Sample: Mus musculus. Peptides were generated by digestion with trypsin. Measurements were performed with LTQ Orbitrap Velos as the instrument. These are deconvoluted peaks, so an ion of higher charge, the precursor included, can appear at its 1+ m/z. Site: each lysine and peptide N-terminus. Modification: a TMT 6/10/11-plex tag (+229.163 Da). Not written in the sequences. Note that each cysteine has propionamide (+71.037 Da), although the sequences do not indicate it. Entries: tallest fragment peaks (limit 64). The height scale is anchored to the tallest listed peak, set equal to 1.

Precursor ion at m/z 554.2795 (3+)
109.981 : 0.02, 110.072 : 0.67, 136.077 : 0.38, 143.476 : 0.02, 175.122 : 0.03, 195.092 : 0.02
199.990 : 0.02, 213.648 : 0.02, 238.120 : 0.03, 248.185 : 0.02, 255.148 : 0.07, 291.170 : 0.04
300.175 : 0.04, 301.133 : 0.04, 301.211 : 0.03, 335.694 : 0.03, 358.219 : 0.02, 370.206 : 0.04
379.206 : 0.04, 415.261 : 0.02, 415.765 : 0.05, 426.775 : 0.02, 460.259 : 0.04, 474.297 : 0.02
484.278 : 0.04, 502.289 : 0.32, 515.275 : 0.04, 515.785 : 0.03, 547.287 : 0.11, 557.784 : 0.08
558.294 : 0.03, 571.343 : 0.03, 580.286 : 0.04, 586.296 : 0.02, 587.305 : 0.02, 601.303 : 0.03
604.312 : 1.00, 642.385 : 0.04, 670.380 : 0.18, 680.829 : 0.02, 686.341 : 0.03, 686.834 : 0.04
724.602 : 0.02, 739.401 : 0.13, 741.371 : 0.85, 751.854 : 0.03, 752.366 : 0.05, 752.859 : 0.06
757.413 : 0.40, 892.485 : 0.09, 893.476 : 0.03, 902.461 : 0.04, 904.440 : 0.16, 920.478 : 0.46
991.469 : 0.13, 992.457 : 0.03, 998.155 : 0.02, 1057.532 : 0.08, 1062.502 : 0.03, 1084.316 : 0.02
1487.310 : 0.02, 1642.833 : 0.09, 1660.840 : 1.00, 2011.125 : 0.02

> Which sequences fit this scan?
#1 AGGSPASYHGSTSPR (confident, 99%)

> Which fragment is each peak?
immonium H (110.072), immonium Y (136.077), y1+ (175.122), y2-NH3+ (255.148), internal-YH (301.133), b1+ (301.211), b3+ (415.261), y4+ (460.259), b4-H2O+ (484.278), b4+ (502.289), y5+ (547.287), b10++ (557.784), y11++ (580.286), y6-H2O+ (586.296), b11++ (601.303), y6+ (604.312), a6+ (642.385), b6+ (670.380), y14++ (680.829), b13-H2O++ (686.341), b7-H2O+ (739.401), y7+ (741.371), b7+ (757.413), a8+ (892.485), b8-H2O+ (902.461), y8+ (904.440), b8+ (920.478), y9+ (991.469), b9+ (1057.532), y10+ (1062.502), prec+ (1660.840)

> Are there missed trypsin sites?
None present.